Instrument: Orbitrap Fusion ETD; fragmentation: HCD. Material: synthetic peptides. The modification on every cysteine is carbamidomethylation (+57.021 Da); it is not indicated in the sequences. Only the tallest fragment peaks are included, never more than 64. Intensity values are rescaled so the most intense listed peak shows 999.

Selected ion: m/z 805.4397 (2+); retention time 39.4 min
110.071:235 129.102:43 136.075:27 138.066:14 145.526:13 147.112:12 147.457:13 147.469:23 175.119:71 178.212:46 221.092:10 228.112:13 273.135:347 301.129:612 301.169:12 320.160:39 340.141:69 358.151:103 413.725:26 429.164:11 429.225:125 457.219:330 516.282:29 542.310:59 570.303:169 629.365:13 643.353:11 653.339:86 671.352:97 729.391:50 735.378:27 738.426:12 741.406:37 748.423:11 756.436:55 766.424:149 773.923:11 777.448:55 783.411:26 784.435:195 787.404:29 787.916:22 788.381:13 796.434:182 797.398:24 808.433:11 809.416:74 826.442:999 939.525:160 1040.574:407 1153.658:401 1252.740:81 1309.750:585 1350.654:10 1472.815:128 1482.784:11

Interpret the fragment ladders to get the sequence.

The precursor at m/z 805.4397 with charge 2+ has a neutral mass of 1608.865 Da.

The y series is read from the C-terminus and starts from water plus a proton (19.018):
y1 175.119: +156.101 = R
y ion 729.391: +554.272 = a gap, not read here
y ion 826.442: +97.051 = P
y ion 939.525: +113.083 = L/I
y ion 1040.574: +101.049 = T
y ion 1153.658: +113.084 = L/I
y ion 1309.750: +156.092 = a gap, perhaps R, or G + V
y ion 1472.815: +163.065 = Y
Delta mass, final y ion to intact peptide (MH+): 137.06 = H

b ions, from the N-terminus, starting at a proton (1.007):
b2 301.129: +300.122 = a gap, perhaps H + Y, or N + W
b3 358.151: +57.022 = G
b4 457.219: +99.068 = V
b5 570.303: +113.084 = L/I
b6 671.352: +101.049 = T
b7 784.435: +113.083 = L/I

Sequence with mass gaps: HYGVLTLP{554.272}R. Each L may be isoleucine.

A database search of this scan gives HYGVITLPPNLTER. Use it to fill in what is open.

554.272 Da is PNLTE, whose residues add up to 554.270.
The peptide's calculated mass is 1608.862 Da.

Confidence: secure
Matched peaks: {"175.12": "y1", "729.39": "y6", "826.44": "y7", "413.73": "y7^2+", "939.53": "y8", "1040.57": "y9", "1153.66": "y10", "1309.75": "y12", "1472.82": "y13", "301.13": "b2", "358.15": "b3", "457.22": "b4", "570.30": "b5", "671.35": "b6", "784.44": "b7", "808.43": "y7-H2O", "809.42": "y7-NH3", "340.14": "b3-H2O", "653.34": "b6-H2O", "766.42": "b7-H2O", "273.14": "a2", "429.23": "a4", "542.31": "a5", "643.35": "a6", "756.44": "a7", "796.43": "precursor-H2O^2+", "221.09": "internal YG", "320.16": "internal YGV", "110.07": "imm. H", "136.08": "imm. Y"}